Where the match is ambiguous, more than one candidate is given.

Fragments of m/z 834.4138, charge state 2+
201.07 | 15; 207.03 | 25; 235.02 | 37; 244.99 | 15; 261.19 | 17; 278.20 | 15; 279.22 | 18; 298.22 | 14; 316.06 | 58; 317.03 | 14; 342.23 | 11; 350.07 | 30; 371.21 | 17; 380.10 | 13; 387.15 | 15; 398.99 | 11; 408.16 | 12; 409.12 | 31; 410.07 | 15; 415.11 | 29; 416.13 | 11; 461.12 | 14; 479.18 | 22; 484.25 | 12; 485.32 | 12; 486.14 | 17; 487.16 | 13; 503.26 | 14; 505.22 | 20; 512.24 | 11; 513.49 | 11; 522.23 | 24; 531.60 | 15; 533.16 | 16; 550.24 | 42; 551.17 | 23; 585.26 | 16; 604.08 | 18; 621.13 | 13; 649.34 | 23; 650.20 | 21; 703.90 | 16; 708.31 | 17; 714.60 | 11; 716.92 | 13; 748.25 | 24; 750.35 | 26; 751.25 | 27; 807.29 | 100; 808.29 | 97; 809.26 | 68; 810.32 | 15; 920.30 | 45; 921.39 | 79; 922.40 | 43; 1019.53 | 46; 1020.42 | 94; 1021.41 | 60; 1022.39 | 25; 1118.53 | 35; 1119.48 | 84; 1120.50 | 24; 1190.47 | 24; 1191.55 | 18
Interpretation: AYDEAVVIGPMIMMK (99%)
PTMs: none | Elemental formula: C74H122N16O21S3 | Calculated mass: 1666.8133 Da | Precursor mass error: -0.1 ppm | Cleavages seen: 11 of 14 | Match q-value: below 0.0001 | Observed mass: 1666.813 Da
Peak assignments: y2 = 278.20 | y3 = 409.12 | y4 = 522.23 | y6 = 750.35 | y7 = 807.29 | y8 = 920.30 | y9 = 1019.53 | y10 = 1118.53 | b2 = 235.02 | b3 = 350.07 | b4 = 479.18 | b5 = 550.24 | b6 = 649.34 | b7 = 748.25 | y4-17 = 505.22 | b4-18 = 461.12 | a2 = 207.03 | a6 = 621.13

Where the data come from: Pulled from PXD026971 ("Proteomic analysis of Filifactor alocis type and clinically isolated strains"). Source species: Filifactor alocis. The study compares the whole proteomes of a Filifactor alocis reference strain and nine clinical oral isolates by label-free quantification, in triplicate cultures per strain. Strains carrying the RTX toxin gene ftxA are compared with strains lacking it. Plate-grown cells (FAA, anaerobic, 3 days) suspended in PBS, digested with PreOmics iST kit; nano-LC C18 (EASY-Spray) 110 min gradient, Orbitrap Fusion DDA, HCD ion trap MS/MS; pooled reference sample for Progenesis label-free quantification. The sample: material: cells; medium: fastidious anaerobe agar; time: 3 days; extract: tryptic digest (PreOmics iST). Digest: trypsin. Precursors were fragmented using HCD; instrument: Orbitrap Fusion. Fragment m/z values are accurate only to about 0.5.